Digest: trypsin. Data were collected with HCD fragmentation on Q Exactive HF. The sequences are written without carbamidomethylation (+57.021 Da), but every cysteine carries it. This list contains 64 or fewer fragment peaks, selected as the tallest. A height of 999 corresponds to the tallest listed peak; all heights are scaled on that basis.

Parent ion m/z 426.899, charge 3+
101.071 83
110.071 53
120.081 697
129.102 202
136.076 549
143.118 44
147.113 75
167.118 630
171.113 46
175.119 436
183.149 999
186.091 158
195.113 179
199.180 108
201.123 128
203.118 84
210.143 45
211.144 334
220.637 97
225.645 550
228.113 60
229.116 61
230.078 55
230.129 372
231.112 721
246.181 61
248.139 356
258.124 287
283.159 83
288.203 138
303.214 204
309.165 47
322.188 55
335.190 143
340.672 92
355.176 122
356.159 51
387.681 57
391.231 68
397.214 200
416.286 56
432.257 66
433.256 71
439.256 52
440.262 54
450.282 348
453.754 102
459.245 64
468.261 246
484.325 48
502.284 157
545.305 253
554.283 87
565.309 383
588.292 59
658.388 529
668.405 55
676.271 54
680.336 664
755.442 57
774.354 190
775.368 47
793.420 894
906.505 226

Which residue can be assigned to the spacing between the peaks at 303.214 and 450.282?
The difference is 147.068, which corresponds to phenylalanine (F), residue mass 147.068.

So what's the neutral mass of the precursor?
Multiplying (m/z − 1.00728) by 3 gives a neutral mass of 1277.675 Da.

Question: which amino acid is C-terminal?
R = arginine.

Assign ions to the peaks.
* 175.119 = y1
* 303.214 = y2
* 450.282 = y3
* 225.645 = y3²⁺
* 565.309 = y4
* 283.159 = y4²⁺
* 680.336 = y5
* 340.672 = y5²⁺
* 793.420 = y6
* 397.214 = y6²⁺
* 906.505 = y7
* 453.754 = y7²⁺
* 502.284 = y8²⁺
* 335.190 = y8³⁺
* 433.256 = y3-NH3
* 258.124 = b2-H2O
* 355.176 = b3-H2O
* 356.159 = b3-NH3
* 468.261 = b4-H2O
* 101.071 = a1
* 248.139 = a2
* 183.149 = int. PI-CO
* 201.123 = int. LD-CO
* 211.144 = int. PI
* 229.116 = int. LD
* 439.256 = int. PILD
* 554.283 = int. PILDD
* 120.081 = Imm-F

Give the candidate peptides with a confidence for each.
- QFPILDDFKR, 99%